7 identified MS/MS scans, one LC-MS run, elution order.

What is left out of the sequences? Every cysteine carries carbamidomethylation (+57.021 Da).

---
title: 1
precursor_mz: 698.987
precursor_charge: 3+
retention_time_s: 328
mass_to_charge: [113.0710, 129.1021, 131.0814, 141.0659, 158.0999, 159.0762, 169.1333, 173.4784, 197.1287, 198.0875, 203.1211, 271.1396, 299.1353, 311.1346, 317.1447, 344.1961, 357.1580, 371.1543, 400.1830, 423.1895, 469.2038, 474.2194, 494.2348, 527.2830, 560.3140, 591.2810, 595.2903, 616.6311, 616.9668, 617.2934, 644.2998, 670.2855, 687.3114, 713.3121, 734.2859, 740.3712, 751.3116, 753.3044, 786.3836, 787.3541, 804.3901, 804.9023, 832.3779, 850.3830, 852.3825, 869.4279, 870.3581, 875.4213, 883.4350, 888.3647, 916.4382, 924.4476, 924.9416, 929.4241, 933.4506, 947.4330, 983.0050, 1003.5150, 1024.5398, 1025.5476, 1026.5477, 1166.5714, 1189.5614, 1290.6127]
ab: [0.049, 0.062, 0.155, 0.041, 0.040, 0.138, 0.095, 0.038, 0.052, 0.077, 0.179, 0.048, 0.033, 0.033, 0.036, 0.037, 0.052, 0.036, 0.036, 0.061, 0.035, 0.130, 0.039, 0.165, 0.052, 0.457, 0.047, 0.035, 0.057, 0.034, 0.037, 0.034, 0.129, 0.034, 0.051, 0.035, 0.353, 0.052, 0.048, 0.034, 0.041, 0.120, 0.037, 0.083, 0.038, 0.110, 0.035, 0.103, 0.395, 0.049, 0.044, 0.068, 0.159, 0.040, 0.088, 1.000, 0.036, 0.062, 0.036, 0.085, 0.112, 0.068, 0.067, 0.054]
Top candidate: ASGTTSNGETK(gg)PVCPAM(ox)EK - 99%
Species: Mus musculus
What each peak is: 947.43 is y_8 | 591.28 is y_5 | 883.44 is y_8-CH4SO | 751.31 is y_6 | 527.28 is y_5-CH4SO | 131.08 is a_2 | 159.08 is b_2 | 474.22 is y_8^2 | 687.31 is y_6-CH4SO | 169.13 is int. PV-CO | 850.38 is y_7 | 198.09 is b_3-H2O | 1189.56 is y_9 | 129.10 is y_1-H2O | 423.19 is y_3 | 1290.61 is y_10 | 197.13 is int. PV | 357.16 is int. PVC | 734.29 is y_6-NH3 | 888.36 is b_10-H2O | 786.38 is y_7-CH4SO | 595.29 is y_9^2 | 141.07 is b_2-H2O | 929.42 is y_8-H2O | 494.23 is y_4 | 832.38 is y_7-H2O | 317.14 is b_4 | 400.18 is b_5-H2O | 787.35 is y_13-NH3^2 | 299.14 is b_4-H2O

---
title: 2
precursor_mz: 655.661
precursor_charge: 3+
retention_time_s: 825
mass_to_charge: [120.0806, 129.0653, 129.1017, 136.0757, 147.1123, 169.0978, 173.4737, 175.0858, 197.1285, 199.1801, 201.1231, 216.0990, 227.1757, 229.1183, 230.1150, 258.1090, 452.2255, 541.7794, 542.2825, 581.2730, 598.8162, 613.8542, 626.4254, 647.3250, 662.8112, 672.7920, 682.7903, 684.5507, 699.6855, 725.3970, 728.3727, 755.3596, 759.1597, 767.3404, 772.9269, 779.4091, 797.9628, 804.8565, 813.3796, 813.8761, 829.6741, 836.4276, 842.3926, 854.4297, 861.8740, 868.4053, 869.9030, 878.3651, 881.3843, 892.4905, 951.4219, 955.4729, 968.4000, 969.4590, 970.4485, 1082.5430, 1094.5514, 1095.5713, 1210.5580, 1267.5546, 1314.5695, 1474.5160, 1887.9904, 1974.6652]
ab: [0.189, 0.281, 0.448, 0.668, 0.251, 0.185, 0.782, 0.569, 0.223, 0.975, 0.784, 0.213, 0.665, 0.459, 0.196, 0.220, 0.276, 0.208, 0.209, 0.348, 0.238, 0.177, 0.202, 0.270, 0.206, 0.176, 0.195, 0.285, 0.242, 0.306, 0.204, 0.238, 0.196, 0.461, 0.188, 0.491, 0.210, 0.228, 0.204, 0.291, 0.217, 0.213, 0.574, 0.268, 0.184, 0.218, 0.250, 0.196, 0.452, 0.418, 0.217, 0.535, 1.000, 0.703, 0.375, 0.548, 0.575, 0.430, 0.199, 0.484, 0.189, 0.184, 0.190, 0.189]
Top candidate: LILTGAEGK(gg)SNGEEGYGR - 90%
Species: Mus musculus
What each peak is: 968.40 is y_9 | 199.18 is a_2 | 136.08 is Imm-Y | 227.18 is b_2 | 1267.55 is y_11 | 767.34 is y_7 | 881.38 is y_8 | 581.27 is y_5 | 452.23 is y_4 | 869.90 is y_16^2 | 804.86 is y_15-NH3^2 | 258.11 is int. GAE | 1210.56 is y_10 | 230.12 is int. TGA

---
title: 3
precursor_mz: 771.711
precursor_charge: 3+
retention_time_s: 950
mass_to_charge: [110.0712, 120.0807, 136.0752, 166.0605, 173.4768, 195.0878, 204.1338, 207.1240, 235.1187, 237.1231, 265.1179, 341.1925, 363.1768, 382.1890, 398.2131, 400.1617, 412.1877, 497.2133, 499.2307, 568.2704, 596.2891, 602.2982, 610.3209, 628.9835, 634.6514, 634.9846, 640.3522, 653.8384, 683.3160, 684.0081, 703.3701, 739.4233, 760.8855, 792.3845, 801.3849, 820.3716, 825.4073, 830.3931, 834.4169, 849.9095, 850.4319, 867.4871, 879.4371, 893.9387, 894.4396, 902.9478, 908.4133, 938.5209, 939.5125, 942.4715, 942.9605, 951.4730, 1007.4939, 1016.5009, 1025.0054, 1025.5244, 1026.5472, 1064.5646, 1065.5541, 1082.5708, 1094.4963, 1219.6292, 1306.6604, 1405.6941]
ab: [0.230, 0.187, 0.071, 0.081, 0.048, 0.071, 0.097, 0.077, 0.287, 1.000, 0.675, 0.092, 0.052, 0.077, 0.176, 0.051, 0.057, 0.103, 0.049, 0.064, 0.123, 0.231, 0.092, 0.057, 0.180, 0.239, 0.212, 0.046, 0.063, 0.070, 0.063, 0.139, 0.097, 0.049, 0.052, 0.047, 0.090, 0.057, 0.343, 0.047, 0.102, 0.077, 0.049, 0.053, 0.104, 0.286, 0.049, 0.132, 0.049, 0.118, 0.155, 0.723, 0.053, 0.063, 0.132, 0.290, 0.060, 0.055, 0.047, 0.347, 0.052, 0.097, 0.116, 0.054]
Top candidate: TYFPHFDVSHGSAQVK(gg)GHGK - 99%
What each peak is: 237.12 is a_2 | 951.47 is y_17^2 | 265.12 is b_2 | 1082.57 is y_10 | 834.42 is y_15^2 | 235.12 is int. PH | 902.95 is y_16^2 | 634.98 is y_17^3+i | 110.07 is Imm-H | 640.35 is y_5 | 120.08 is Imm-F | 634.65 is y_17^3 | 398.21 is y_4 | 942.96 is y_17-NH3^2 | 739.42 is y_6 | 1025.01 is y_18^2 | 938.52 is y_8 | 942.47 is y_17-H2O^2 | 1306.66 is y_12 | 894.44 is y_16-NH3^2 | 497.21 is int. PHFD | 760.89 is y_14^2 | 1219.63 is y_11 | 204.13 is y_2 | 341.19 is y_3 | 610.32 is y_11^2 | 825.41 is y_15-H2O^2 | 382.19 is int. FPH | 207.12 is int. PH-CO | 867.49 is y_7 | 136.08 is Imm-Y | 195.09 is int. HG | 1016.50 is y_18-NH3^2 | 683.32 is int. PHFDVS | 703.37 is y_13^2 | 412.19 is b_3 | 1064.56 is y_10-H2O | 893.94 is y_16-H2O^2 | 1094.50 is b_9 | 400.16 is int. HFD | 499.23 is int. HFDV | 1065.55 is y_10-NH3 | 653.84 is y_12^2

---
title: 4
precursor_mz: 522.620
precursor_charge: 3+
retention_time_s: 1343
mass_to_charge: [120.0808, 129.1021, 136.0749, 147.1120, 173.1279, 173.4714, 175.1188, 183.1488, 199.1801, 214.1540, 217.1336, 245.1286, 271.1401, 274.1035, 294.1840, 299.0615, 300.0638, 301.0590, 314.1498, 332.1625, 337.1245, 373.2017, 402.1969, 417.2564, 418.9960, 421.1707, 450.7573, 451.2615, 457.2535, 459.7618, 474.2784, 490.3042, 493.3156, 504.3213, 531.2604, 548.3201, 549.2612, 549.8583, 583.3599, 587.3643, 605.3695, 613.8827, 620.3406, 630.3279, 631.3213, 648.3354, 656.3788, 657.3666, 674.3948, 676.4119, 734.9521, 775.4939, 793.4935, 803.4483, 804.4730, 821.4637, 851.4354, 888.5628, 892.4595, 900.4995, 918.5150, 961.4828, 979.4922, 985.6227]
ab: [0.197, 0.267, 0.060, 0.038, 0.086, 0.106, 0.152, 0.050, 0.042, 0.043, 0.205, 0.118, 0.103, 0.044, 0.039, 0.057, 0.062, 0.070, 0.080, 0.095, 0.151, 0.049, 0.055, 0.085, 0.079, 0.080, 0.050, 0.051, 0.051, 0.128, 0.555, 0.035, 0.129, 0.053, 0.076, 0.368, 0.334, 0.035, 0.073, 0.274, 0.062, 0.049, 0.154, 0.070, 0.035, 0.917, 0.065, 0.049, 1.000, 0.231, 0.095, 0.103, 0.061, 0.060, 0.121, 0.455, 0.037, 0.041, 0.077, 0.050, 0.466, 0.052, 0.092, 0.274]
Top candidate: KSDAFVPFSIGK(gg)R - 99%
Species: Mus musculus
What each peak is: 674.39 is y_5 | 648.34 is b_6 | 474.28 is y_3 | 918.52 is y_7 | 821.46 is y_6 | 549.26 is b_5 | 587.36 is y_4 | 217.13 is int. PF-CO | 120.08 is Imm-F | 620.34 is a_6 | 175.12 is y_1 | 459.76 is y_7^2 | 245.13 is int. PF | 332.16 is int. PFS | 979.49 is b_9 | 417.26 is y_2 | 314.15 is int. PFS-H2O | 421.17 is int. SDAF | 892.46 is b_8 | 531.26 is b_5-H2O | 630.33 is b_6-H2O | 656.38 is y_5-H2O | 803.45 is y_6-H2O | 402.20 is b_4 | 961.48 is b_9-H2O | 457.25 is y_3-NH3 | 451.26 is y_7-H2O^2+i | 900.50 is y_7-H2O | 450.76 is y_7-H2O^2 | 657.37 is y_5-NH3 | 373.20 is b_7^2 | 274.10 is int. SDA | 294.18 is y_4^2

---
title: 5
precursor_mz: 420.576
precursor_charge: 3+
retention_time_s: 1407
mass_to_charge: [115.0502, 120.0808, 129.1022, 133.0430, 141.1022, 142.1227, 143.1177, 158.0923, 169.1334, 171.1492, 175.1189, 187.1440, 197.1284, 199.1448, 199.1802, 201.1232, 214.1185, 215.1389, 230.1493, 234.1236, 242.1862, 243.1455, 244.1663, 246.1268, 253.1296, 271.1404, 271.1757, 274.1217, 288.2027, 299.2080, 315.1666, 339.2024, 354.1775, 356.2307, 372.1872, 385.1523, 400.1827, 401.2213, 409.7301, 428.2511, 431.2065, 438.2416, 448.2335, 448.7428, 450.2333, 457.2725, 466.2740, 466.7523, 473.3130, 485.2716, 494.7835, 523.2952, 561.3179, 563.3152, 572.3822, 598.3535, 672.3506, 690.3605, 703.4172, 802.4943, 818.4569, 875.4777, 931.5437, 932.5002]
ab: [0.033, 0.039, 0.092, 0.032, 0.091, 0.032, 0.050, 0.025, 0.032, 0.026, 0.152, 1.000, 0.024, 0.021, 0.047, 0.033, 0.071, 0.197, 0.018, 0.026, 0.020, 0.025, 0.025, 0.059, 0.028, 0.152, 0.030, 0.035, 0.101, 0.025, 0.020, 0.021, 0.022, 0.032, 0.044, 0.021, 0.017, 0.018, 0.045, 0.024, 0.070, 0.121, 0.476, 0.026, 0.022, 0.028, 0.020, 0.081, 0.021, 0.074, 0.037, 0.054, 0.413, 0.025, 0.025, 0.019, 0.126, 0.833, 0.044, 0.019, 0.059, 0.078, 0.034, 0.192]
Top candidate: TLLK(gg)EICLR - 99%
What each peak is: 187.14 is a_2 | 690.36 is y_5 | 448.23 is y_3 | 561.32 is y_4 | 215.14 is b_2 | 932.50 is y_6 | 175.12 is y_1 | 672.35 is y_5-H2O | 288.20 is y_2 | 466.75 is y_6^2 | 485.27 is int. LK(gg)E | 431.21 is y_3-NH3 | 246.13 is int. IC-CO | 523.30 is y_7^2 | 372.19 is int. K(gg)E | 274.12 is int. IC | 356.23 is int. LK(gg) | 133.04 is Imm-C(cam) | 271.18 is y_2-NH3 | 158.09 is y_1-NH3 | 197.13 is b_2-H2O | 354.18 is int. K(gg)E-H2O | 598.35 is int. LLK(gg)E

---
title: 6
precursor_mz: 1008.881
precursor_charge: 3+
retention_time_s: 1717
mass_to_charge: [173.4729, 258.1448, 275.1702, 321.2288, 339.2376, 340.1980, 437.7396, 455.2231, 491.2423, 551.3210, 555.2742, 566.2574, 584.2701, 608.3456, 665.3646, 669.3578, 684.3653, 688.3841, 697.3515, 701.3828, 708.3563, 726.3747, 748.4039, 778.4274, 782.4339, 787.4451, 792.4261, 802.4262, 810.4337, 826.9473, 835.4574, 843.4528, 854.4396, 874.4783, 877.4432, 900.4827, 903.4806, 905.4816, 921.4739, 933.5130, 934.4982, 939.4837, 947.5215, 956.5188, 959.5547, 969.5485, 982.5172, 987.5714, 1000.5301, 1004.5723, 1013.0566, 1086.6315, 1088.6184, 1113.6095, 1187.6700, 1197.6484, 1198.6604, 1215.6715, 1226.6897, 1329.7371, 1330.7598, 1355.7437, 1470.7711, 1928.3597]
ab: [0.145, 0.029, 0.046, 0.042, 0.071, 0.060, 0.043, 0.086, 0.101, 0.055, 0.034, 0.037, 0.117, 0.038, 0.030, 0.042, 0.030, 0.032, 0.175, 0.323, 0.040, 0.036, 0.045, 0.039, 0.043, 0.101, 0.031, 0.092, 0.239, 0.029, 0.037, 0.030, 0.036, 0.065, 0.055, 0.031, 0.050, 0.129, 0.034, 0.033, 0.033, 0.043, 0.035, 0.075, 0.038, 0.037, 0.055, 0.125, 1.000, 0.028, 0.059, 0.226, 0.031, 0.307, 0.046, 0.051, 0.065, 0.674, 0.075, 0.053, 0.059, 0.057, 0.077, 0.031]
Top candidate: KPLPDHVSIVEPK(gg)DEILPTTPISEQK - 99%
Species: Mus musculus
What each peak is: 1000.53 is y_9 | 1215.67 is b_11 | 701.38 is y_6 | 1113.61 is y_10 | 810.43 is int. PK(gg)DEIL | 1086.63 is b_10 | 697.35 is int. PK(gg)DEI | 905.48 is y_15^2 | 987.57 is b_9 | 584.27 is int. EPK(gg)D | 787.45 is b_7 | 491.24 is y_4 | 802.43 is y_7 | 455.22 is int. PK(gg)D | 1470.77 is y_13 | 956.52 is b_16^2 | 1226.69 is y_11 | 339.24 is b_3 | 1198.66 is b_11-NH3 | 874.48 is b_8 | 340.20 is int. PK(gg) | 1013.06 is b_17^2 | 1355.74 is y_12 | 551.32 is b_5 | 982.52 is y_9-H2O | 1197.65 is b_11-H2O | 903.48 is y_8 | 275.17 is y_2 | 437.74 is b_8^2 | 321.23 is b_3-H2O | 669.36 is y_12-H2O^2 | 608.35 is b_11^2 | 969.55 is b_9-H2O | 835.46 is b_14^2 | 947.52 is b_16-H2O^2 | 555.27 is int. PISEQ | 688.38 is b_6 | 684.37 is y_6-NH3 | 258.14 is y_2-NH3 | 826.95 is b_14-NH3^2

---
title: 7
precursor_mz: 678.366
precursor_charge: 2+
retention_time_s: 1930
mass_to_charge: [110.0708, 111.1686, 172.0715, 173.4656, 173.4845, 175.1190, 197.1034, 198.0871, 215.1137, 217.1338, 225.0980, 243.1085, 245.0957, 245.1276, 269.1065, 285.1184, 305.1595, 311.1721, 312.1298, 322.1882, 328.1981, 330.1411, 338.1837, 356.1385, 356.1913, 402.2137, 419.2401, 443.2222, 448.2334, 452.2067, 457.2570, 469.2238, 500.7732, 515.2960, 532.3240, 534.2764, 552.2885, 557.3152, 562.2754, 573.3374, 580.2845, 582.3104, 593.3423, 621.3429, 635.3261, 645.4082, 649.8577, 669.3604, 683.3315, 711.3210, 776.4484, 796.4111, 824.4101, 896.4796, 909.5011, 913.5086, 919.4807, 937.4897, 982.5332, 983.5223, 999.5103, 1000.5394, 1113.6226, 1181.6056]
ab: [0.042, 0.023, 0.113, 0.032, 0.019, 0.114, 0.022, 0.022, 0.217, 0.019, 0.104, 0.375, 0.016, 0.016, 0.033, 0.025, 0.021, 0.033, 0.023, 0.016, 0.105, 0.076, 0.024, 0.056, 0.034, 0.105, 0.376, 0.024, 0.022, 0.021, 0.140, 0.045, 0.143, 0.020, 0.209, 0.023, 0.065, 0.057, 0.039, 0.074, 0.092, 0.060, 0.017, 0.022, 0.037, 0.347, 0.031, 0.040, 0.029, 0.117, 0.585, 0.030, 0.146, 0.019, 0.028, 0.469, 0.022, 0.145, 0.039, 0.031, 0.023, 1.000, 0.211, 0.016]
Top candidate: GGGAISHMLLPFR - 99%
Species: Mus musculus
What each peak is: 1000.54 is y_8 | 776.45 is y_6 | 913.51 is y_7 | 419.24 is y_3 | 243.11 is b_4 | 645.41 is y_5 | 215.11 is a_4 | 1113.62 is y_9 | 532.32 is y_4 | 824.41 is b_9 | 937.49 is b_10 | 500.77 is y_8^2 | 457.26 is y_7^2 | 711.32 is b_8 | 175.12 is y_1 | 172.07 is b_3 | 328.20 is a_5 | 402.21 is y_3-NH3 | 225.10 is b_4-H2O | 580.28 is b_7 | 552.29 is a_7 | 582.31 is b_12-H2O^2 | 557.32 is y_9^2 | 356.14 is int. SHM | 469.22 is int. ISHM | 110.07 is Imm-H | 669.36 is parent-H2O^2 | 562.28 is b_7-H2O | 982.53 is y_8-H2O | 356.19 is b_5 | 269.11 is int. HM | 649.86 is y_12^2 | 796.41 is a_9 | 683.33 is a_8 | 909.50 is a_10 | 338.18 is b_5-H2O | 443.22 is b_6 | 621.34 is y_11^2 | 919.48 is b_10-H2O | 305.16 is y_2-NH3 | 515.30 is y_4-NH3 | 217.13 is int. PF-CO | 896.48 is y_7-NH3 | 245.13 is int. PF | 1181.61 is b_12 | 322.19 is y_2

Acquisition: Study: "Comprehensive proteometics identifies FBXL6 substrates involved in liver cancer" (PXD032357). Species: Mus musculus. Experimental condition: material: liver tissue; health: hepatocellular carcinoma. Protein digestion was performed with trypsin. Tandem mass spectra were obtained on Orbitrap Fusion by means of HCD fragmentation.